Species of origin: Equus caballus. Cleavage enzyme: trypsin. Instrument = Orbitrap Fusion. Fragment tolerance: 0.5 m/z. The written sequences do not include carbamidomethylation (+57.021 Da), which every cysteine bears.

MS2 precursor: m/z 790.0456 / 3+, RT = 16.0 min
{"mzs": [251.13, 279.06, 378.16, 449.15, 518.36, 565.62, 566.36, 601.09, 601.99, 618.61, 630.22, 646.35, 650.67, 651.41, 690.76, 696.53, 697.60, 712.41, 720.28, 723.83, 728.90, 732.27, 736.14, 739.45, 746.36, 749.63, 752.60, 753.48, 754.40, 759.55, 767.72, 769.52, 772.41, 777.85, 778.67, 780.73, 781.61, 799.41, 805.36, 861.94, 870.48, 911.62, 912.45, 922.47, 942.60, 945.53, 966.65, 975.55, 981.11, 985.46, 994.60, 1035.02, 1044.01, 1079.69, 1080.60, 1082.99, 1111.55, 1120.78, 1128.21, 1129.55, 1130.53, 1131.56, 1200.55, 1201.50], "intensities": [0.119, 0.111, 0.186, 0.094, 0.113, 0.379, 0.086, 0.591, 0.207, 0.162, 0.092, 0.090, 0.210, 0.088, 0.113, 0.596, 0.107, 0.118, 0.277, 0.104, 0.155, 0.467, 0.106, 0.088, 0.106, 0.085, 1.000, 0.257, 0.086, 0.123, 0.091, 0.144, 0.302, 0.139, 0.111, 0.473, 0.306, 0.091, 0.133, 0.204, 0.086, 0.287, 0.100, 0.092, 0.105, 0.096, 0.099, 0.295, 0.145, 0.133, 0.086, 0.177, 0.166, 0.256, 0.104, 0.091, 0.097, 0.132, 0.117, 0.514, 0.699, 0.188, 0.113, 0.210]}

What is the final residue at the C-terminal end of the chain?
K, lysine.

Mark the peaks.
y12++: 630.22
b6+: 646.35
y19+++: 696.53
y6+: 712.41
y20+++: 720.28
y14++: 723.83
y21+++: 752.60
b7+: 759.55
y7+: 799.41
y15++: 805.36
y16++: 861.94
y8+: 870.48
y17++: 911.62
b8+: 922.47
y18++: 975.55
y9+: 985.46
y19++: 1044.01
y20++: 1079.69
b20++: 1082.99
b21++: 1111.55
y21++: 1128.21

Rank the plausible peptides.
{"IPAHQVLYSTSGEDASGKYCGK": "99%"}

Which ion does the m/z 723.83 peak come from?
At m/z 723.83: y14++, corresponding to the last 14 residues (STSGEDASGKYCGK), charge 2+.

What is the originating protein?
Myoferlin (MYOF, A0A9L0RZW6), residues 824 to 845.

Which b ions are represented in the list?
b6, b7, b8, b20 and b21.

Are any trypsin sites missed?
1, namely after K18.